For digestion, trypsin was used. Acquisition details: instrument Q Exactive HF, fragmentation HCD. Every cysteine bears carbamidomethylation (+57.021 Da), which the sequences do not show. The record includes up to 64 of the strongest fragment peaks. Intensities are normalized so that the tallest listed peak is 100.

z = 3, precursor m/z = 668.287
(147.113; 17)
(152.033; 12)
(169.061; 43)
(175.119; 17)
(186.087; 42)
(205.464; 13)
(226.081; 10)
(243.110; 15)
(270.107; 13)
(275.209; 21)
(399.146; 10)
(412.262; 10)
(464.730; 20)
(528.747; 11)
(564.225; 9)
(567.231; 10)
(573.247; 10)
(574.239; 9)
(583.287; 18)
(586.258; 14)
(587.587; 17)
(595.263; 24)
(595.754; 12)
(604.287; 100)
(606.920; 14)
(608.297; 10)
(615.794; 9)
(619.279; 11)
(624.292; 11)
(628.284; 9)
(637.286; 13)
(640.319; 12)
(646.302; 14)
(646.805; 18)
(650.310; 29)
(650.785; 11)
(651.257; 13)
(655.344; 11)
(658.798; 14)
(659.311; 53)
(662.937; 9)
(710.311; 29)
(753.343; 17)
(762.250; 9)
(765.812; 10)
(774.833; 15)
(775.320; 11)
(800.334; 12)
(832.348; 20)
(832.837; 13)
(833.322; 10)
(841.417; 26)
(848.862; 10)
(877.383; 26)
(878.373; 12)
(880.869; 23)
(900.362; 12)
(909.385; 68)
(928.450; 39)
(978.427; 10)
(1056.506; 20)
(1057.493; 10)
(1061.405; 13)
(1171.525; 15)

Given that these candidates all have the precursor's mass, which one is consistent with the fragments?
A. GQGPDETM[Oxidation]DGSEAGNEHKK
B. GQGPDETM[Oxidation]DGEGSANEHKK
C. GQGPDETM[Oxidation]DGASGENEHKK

(C)

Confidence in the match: high
Interpreted peaks: y(1) 147.11; y(2) 275.21; y(3) 412.26; y(5) 655.34; y(7) 841.42; y(8) 928.45; y(8)++ 464.73; y(10) 1056.51; y(10)++ 528.75; y(11) 1171.53; y(13)++ 710.31; y(14)++ 774.83; y(15)++ 832.35; y(16)++ 880.87; y(16)+++ 587.59; y(17)++ 909.39; b(2) 186.09; b(3) 243.11; y(12)-H2O++ 650.79; y(17)-CH4SO++ 877.38; b(2)-NH3 169.06; b(3)-NH3 226.08; int GPD 270.11